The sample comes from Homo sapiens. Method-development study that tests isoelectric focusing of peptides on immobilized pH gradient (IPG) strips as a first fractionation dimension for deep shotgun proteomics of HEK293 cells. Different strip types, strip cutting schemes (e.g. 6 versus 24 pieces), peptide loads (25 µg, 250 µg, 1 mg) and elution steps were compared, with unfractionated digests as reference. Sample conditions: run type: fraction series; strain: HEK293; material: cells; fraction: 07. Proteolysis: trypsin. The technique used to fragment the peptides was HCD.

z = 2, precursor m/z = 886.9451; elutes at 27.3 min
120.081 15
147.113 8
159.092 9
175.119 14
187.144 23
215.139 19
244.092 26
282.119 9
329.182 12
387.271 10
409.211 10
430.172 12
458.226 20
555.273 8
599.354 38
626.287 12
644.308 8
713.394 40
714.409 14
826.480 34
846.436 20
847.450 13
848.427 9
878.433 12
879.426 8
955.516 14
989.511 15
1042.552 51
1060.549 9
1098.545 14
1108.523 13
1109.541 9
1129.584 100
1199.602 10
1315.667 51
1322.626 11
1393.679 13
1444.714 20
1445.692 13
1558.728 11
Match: TLNEWSSQ[Deamidated]INPDLVR
Posterior probability: 0.99
Elemental formula: C77H121N21O27; Theoretical neutral mass: 1771.8741 Da; Precursor error: +0.9 ppm; Explained intensity: 69%; Protein match: Glutamate--cysteine ligase regulatory subunit (GCLM, P48507); Organism: Homo sapiens
Peak assignments: 1129.58 y10 | 1315.67 y11 | 1042.55 y9 | 713.39 y6 | 599.35 y5 | 826.48 y7 | 244.09 int NE | 187.14 a2 | 458.23 b4 | 1444.71 y12 | 215.14 b2 | 175.12 y1 | 955.52 y8 | 329.18 b3 | 430.17 int NEW | 878.43 parent-NH3^2 | 626.29 b5-H2O | 387.27 y3 | 159.09 imm W | 644.31 b5